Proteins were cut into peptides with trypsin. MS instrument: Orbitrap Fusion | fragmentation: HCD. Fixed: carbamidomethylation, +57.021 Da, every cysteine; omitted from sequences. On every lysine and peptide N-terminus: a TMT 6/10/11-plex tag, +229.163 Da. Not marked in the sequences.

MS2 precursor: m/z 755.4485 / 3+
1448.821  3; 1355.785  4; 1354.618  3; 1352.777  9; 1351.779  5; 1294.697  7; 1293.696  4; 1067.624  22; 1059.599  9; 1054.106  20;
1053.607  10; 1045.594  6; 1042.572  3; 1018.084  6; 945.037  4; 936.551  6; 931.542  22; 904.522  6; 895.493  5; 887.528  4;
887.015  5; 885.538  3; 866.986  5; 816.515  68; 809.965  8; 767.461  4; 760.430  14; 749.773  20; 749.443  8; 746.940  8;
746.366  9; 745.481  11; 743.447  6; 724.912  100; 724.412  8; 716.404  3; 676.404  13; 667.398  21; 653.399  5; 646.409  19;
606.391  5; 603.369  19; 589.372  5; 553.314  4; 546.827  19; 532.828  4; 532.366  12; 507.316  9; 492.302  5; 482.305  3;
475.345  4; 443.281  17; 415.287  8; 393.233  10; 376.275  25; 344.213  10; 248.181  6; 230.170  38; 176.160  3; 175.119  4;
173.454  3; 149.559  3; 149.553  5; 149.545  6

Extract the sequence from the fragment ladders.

Taking the precursor at m/z 755.4485 with its charge of 3+, we get a neutral mass of 2263.324 Da.

Beginning at water plus a proton (19.018), read the y ions from the C-terminus:
y1 376.275: +357.257 = K(+229.16)
y2 475.345: +99.070 = V
y3 532.366: +57.021 = G
y4 646.409: +114.043 = N
y5 745.481: +99.072 = V
y6 816.515: +71.034 = A
y7 931.542: +115.027 = maybe D
y8 1059.599: +128.057 = Q
From the final y ion to the full peptide (MH+): 1204.73 = a gap, left open

b ladder as read from the N-terminus, with a proton (1.007) as the base:
b1 393.233: +392.226 = Y with the terminal +229.16
b2 492.302: +99.069 = V
b(n) 1448.821: +956.519 = a gap, left open

Given the precursor mass, the b ion at 492.302 and the y ion at 1059.599 break bonds that are 713.44 apart: a gap, left open

The steps fix YV<gap 713.44>Q<gap 115.027>AVNGVK, where a mass stands for residues that they leave open.

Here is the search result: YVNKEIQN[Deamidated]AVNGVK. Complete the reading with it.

NK[TMT6plex]EI accounts for the 713.44 gap (calc. 713.427).
N[Deamidated] accounts for the 115.027 gap (calc. 115.027).
Peptide mass: 2263.314 Da (calculated).

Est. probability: 99%
Fragment ions: tag ion at 230.170 | y1 at 376.275 | b1 at 393.233 | y2 at 475.345 | b4++ at 482.305 | b2 at 492.302 | y3 at 532.366 | b5++ at 546.827 | b6++ at 603.369 | y4 at 646.409 | b7++ at 667.398 | b8-NH3++ at 716.404 | b8++ at 724.912 | y5 at 745.481 | precursor-H2O+++ at 749.443 | precursor-NH3+++ at 749.773 | b9++ at 760.430 | b10++ at 809.965 | y6 at 816.515 | b11++ at 866.986 | y12++ at 887.015 | b12++ at 895.493 | y7 at 931.542 | y13++ at 936.551 | b13++ at 945.037 | y8-NH3 at 1042.572 | y8 at 1059.599 | b8 at 1448.821